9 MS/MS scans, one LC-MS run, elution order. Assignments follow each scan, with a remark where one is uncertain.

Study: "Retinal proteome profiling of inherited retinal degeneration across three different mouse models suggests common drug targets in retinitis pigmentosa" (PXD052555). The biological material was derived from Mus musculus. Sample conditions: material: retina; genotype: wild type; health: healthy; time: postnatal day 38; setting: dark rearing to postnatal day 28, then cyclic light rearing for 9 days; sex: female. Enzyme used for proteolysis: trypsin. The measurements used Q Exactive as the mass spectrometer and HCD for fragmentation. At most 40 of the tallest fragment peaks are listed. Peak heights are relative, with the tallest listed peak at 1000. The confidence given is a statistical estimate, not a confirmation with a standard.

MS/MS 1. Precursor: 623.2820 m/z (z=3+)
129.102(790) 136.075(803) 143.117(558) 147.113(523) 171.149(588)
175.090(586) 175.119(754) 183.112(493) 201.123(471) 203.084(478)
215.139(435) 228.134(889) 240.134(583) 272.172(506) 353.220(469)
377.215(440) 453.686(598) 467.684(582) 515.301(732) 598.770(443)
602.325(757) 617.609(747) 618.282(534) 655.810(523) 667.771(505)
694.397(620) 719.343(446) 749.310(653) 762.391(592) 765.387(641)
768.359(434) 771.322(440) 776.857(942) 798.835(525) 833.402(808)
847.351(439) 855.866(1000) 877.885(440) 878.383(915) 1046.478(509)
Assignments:
- y(1) +R, 175.119
- y(2) +P, 272.172
- y(7), 762.391
- y(13)++, 771.322
- y(15)++ +NV, 877.885
- b(2) +IN, 228.134
- parent-NH3+++, 617.609
- immonium Y, 136.075
- y(15)++ M+1, 878.383
Possible identities: {"INVYYNEATGGNYVPR, carrying a calcium ion in place of two protons (+37.947 Da) at an undetermined site": "40%", "another sequence or form": "60%"}

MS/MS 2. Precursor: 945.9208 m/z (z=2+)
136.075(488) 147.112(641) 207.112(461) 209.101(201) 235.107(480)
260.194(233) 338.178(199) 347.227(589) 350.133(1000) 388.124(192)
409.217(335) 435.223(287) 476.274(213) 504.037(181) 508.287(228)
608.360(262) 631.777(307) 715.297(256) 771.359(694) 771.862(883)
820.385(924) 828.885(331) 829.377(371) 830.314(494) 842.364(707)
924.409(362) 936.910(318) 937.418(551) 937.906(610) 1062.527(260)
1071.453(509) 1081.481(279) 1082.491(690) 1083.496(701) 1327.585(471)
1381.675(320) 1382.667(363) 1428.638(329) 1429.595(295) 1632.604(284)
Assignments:
- y(1) +K, 147.112
- y(2) +L, 260.194
- y(3) +S, 347.227
- y(4) +E, 476.274
- y(7) +PSC[Carbamidomethyl], 820.385
- y(11), 1327.585
- y(12) +T, 1428.638
- y(13)++ +L, 771.359
- y(14)++ +D, 828.885
- b(2) +YA, 235.107
- b(3) +D, 350.133
- b(6) +LTE[Cation:Na], 715.297
- b(7) +D, 830.314
- b(9) +QL, 1071.453
- a(2), 207.112
- parent-H2O++, 936.910
- parent-NH3++, 937.418
- immonium Y, 136.075
- y(13)++ M+1, 771.862
Possible identities: {"YADLTEDQLPSC[Carbamidomethyl]ESLK plus a sodium ion in place of a proton (+21.982 Da), site not determined": "90%"}

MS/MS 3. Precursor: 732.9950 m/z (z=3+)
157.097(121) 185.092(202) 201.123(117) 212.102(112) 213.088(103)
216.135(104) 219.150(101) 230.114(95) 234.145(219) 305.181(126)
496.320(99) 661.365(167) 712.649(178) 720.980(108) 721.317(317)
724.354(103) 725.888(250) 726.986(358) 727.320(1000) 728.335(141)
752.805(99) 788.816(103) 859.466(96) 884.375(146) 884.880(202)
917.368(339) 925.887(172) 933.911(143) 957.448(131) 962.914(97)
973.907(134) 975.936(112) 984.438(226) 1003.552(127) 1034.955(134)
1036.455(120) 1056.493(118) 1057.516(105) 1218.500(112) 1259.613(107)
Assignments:
- y(2) +SK, 234.145
- y(15)++, 884.375
- y(16)++ +V, 933.911
- y(17)++ +T, 984.438
- y(18)++ +T, 1034.955
- b(2) +QT, 230.114
- y(2)-H2O, 216.135
- y(17)-NH3++, 975.936
- b(2)-H2O, 212.102
- b(2)-NH3, 213.088
- parent-H2O+++, 726.986
- parent-NH3+++, 727.320
- int TV, 201.123
- y(15)++ M+1, 884.880
Possible identities: {"QTTVSNSQQAYQEAFEISK with a calcium ion in place of two protons (+37.947 Da) (unlocalised)": "40%", "another sequence or form": "60%"}

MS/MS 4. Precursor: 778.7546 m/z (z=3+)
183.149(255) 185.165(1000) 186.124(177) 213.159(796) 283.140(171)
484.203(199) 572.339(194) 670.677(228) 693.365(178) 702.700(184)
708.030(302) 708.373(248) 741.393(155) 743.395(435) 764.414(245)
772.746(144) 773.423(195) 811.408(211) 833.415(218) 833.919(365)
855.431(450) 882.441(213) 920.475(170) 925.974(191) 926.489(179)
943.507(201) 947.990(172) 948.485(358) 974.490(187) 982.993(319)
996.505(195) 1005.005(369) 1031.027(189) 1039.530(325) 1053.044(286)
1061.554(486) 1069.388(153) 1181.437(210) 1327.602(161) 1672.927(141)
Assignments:
- y(5), 572.339
- y(14)++, 855.431
- y(16)++ +GK, 947.990
- y(17)++ +N, 1005.005
- y(18)++ +I, 1061.554
- b(2) +LV, 213.159
- y(17)-NH3++, 996.505
- y(18)-NH3++, 1053.044
- a(2), 185.165
- parent-H2O+++, 772.746
- y(16)++ M+1, 948.485
Possible identities: {"LVINGKPITIFQERDPTNIK with a calcium ion in place of two protons (+37.947 Da); the site is not settled": "40%", "another sequence or form": "60%"}

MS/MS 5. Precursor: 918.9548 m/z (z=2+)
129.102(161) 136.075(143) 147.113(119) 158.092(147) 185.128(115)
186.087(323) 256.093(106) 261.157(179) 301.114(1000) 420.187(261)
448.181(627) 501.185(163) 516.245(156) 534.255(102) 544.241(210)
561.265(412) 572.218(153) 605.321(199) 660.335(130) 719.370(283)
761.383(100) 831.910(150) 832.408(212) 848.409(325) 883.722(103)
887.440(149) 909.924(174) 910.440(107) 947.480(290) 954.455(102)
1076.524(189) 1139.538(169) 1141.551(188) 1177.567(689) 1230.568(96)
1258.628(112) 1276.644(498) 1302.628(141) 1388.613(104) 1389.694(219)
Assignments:
- y(1) +K, 147.113
- y(7), 605.321
- y(8) +N, 719.370
- y(9) +E, 848.409
- y(10) +V, 947.480
- y(11) +E, 1076.524
- y(12) +T, 1177.567
- y(13) +V, 1276.644
- b(2) +[Carbamidomethyl]-GA, 186.087
- b(3) +D, 301.114
- b(4) +F, 448.181
- b(5) +L, 561.265
- b(6) +V, 660.335
- b(7) +T, 761.383
- y(1)-H2O, 129.102
- y(13)-H2O, 1258.628
- a(2), 158.092
- a(4), 420.187
- parent-NH3++, 910.440
- int FL, 261.157
Possible identities: {"[Carbamidomethyl]-GADFLVTEVENGGSLGSK": "75%", "another sequence or form": "25%"}

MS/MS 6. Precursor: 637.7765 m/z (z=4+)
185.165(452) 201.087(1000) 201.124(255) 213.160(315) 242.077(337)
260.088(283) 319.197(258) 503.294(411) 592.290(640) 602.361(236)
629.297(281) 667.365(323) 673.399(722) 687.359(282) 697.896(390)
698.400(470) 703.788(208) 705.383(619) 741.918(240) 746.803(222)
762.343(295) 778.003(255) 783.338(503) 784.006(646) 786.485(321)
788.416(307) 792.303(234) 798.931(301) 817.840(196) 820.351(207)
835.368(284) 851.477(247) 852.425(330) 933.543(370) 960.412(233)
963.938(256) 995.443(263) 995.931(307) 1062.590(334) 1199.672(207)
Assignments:
- y(3) +TAK, 319.197
- y(6) +SGE, 592.290
- y(7) +L, 705.383
- y(8) +M[Oxidation], 852.425
- y(13)++, 703.788
- y(15)++ +LD, 817.840
- y(19)++, 995.443
- b(2) +AE, 201.087
- y(2)-NH3, 201.124
- y(7)-H2O, 687.359
- y(8)-CH4SO, 788.416
- int GSD-H2O, 242.077
- int GSD, 260.088
Possible identities: {"AEGSDVANAVLDGADC[Carbamidomethyl]IM[Oxidation]LSGETAK plus a calcium ion in place of two protons (+37.947 Da), site not determined": "40%", "another sequence or form": "60%"}

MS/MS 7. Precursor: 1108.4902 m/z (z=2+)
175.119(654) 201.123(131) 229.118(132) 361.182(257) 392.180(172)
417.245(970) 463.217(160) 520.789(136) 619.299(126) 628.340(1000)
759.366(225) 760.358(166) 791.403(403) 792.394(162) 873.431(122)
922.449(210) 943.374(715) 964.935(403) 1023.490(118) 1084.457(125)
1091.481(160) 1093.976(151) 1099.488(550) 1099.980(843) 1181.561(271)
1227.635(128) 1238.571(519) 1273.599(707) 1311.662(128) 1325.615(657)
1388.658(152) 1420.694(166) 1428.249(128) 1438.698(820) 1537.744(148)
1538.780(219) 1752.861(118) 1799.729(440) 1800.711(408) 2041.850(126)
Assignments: nothing assigned
Possible identities: unassigned

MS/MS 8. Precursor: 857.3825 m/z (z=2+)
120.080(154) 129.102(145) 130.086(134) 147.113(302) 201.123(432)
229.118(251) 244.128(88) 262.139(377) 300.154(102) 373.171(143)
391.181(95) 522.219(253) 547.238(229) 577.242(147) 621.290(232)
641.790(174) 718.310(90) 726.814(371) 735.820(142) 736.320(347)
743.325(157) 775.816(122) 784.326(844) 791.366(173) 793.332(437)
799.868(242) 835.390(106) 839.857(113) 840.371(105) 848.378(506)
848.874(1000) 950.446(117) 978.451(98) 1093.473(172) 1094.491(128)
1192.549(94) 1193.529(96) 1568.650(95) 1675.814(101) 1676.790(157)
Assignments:
- y(1) +K, 147.113
- y(2) +D, 262.139
- y(3) +E, 391.181
- y(4) +M, 522.219
- y(5) +V, 621.290
- y(6) +D, 736.320
- y(7) +V, 835.390
- y(13)++, 743.325
- y(14)++ +L, 799.868
- b(2) +DL, 229.118
- b(3) +A, 300.154
- b(9), 978.451
- b(10) +D, 1093.473
- b(11) +V, 1192.549
- y(1)-H2O, 129.102
- y(1)-NH3, 130.086
- y(2)-H2O, 244.128
- y(3)-H2O, 373.171
- y(6)-H2O, 718.310
- y(14)-NH3++, 791.366
- a(2), 201.123
- a(9), 950.446
- parent-H2O++, 848.378
- parent-NH3++, 848.874
Possible identities: {"DLADELALVDVMEDK with a calcium ion in place of two protons (+37.947 Da); the site is not settled": "90%"}

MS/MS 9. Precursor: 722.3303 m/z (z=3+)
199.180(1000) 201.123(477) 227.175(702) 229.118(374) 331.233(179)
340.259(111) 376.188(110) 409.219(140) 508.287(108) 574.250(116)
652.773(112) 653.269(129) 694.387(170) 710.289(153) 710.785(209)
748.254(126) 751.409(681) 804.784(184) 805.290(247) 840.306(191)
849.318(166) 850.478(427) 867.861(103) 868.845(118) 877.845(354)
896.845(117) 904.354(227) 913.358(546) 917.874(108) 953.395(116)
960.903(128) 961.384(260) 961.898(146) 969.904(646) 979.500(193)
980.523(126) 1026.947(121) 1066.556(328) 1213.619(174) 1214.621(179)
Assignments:
- y(3) +ALK, 331.233
- y(11)++, 710.289
- y(14)++ +GYD, 877.845
- y(15)++ +A, 913.358
- y(16)++ +L, 969.904
- b(2) +LL, 227.175
- b(3) +L, 340.259
- y(14)-H2O++, 868.845
- y(15)-H2O++, 904.354
- y(16)-H2O++, 960.903
- y(16)-NH3++, 961.384
- a(2), 199.180
- y(11)++ M+1, 710.785
Possible identities: {"LLLAGYDDFNC[Carbamidomethyl]NVWDALK + a potassium ion in place of a proton (+37.956 Da) (site open)": "40%", "another sequence or form": "60%"}